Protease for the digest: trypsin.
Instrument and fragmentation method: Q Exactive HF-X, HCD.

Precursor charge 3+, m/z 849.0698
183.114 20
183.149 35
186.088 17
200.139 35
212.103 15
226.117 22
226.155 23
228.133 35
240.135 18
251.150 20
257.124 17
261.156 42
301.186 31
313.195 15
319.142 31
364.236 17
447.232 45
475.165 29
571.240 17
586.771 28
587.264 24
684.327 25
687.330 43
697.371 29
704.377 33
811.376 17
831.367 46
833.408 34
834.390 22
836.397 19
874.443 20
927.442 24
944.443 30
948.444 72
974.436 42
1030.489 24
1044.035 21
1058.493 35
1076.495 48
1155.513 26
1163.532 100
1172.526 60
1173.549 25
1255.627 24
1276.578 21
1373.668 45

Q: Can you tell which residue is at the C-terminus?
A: Lysine [K].

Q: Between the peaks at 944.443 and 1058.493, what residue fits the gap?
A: The gap equals 114.050 and corresponds to asparagine (N), which has a residue mass of 114.043.

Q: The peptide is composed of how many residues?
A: 23 amino acid residues.

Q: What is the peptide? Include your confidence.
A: AAGQQDLM[Oxidation]INNPLSQDEGSLWNK (prob. 99%)

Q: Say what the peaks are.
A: 186.088 [int. GQ], 200.139 [int. IN-CO], 212.103 [int. NP], 228.133 [int. IN], 257.124 [int. QQ], 261.156 [y(2)], 447.232 [y(3)], 571.240 [b(6)], 684.327 [b(7)], 687.330 [y(12)(2+)], 704.377 [y(6)], 831.367 [b(8)], 833.408 [y(7)], 927.442 [b(9)-NH3], 944.443 [b(9)], 948.444 [y(8)], 1030.489 [a(10)], 1058.493 [b(10)], 1076.495 [y(9)], 1155.513 [b(11)-NH3], 1163.532 [y(10)], 1172.526 [b(11)], 1173.549 [y(20)(2+)], 1373.668 [y(12)]

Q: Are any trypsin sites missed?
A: Zero.

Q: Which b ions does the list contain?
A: b6, b7, b8, b9, b10 and b11.

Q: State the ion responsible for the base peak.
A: Identity of m/z 1163.532: y(10) - the last 10 residues (SQDEGSLWNK), charge 1+.

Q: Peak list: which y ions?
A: y2, y3, y6, y7, y8, y9, y10, y12 and y20.